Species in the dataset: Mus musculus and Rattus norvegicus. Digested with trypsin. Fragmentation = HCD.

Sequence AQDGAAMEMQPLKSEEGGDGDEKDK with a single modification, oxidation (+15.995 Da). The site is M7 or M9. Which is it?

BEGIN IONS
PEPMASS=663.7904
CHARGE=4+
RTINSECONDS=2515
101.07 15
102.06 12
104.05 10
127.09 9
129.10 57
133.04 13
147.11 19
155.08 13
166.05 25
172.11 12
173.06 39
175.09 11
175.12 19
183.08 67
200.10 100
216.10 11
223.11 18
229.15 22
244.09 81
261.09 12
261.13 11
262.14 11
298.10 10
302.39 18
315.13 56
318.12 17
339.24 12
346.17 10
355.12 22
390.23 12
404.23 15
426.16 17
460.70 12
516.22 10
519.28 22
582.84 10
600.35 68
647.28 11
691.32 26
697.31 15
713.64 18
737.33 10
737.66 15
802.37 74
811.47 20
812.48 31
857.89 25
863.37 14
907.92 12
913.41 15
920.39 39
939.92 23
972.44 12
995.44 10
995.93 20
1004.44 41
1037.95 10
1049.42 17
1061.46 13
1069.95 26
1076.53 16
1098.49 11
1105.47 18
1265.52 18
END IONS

M9 bears the modification, and the peptide is AQDGAAMEM[Oxidation]QPLKSEEGGDGDEKDK. Looking at y17++ at 939.92 and y18++ at 1004.44, the match is with M9, not with M7.

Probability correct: 95%
Matched peaks: 101.07 = Q immonium; 102.06 = E immonium; 104.05 = M immonium; 129.10 = y1-H2O; 147.11 = y1; 172.11 = a2; 173.06 = internal DG; 183.08 = b2-NH3; 200.10 = b2; 216.10 = internal QD-CO; 244.09 = internal QD; 261.09 = internal ME; 262.14 = y2; 298.10 = b3-NH3; 315.13 = b3; 339.24 = internal PLK; 346.17 = y6++; 355.12 = b4-NH3; 390.23 = y3; 426.16 = b5-NH3; 460.70 = y9++; 516.22 = y10-H2O++; 519.28 = y4; 691.32 = y6; 697.31 = y13++; 713.64 = y19+++; 737.33 = y20+++; 737.66 = y20+++ isotope; 802.37 = b15++; 863.37 = y8; 907.92 = y17-CH4SO++; 920.39 = y9; 939.92 = y17++; 972.44 = y18-CH4SO++; 995.44 = y18-H2O++; 995.93 = y18-NH3++; 1004.44 = y18++; 1061.46 = y19-NH3++; 1069.95 = y19++; 1105.47 = y20++; 1265.52 = y12